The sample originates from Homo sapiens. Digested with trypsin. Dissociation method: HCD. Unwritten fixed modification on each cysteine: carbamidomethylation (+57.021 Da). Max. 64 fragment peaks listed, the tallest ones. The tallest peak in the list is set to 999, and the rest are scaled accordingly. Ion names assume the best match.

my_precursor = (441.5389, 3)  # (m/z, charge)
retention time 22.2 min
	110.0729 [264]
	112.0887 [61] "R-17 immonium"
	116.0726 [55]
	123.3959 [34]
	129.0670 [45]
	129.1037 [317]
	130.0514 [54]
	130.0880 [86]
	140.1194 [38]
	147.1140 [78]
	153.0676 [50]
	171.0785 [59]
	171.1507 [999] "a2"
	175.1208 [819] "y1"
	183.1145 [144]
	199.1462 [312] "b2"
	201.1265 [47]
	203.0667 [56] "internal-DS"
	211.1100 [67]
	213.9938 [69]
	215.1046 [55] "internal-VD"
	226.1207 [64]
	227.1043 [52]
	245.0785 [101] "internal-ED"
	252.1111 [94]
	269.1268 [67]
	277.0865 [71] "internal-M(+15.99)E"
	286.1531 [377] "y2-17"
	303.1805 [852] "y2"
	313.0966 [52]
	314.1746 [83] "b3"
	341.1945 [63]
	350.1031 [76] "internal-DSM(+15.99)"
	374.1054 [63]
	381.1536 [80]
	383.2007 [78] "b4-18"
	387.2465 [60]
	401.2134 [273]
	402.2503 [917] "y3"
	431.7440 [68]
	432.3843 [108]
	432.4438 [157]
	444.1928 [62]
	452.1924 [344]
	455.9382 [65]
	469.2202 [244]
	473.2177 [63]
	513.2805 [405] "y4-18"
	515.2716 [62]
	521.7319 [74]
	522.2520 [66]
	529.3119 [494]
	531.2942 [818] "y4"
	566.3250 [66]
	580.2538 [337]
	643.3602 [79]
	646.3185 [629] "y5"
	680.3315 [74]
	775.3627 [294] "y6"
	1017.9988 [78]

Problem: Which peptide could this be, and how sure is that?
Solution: VVDSM(+15.99)EDEVQR
Confidence in the match: firm

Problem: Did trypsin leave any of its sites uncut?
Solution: It has none.

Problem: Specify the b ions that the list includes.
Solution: b2 and b3.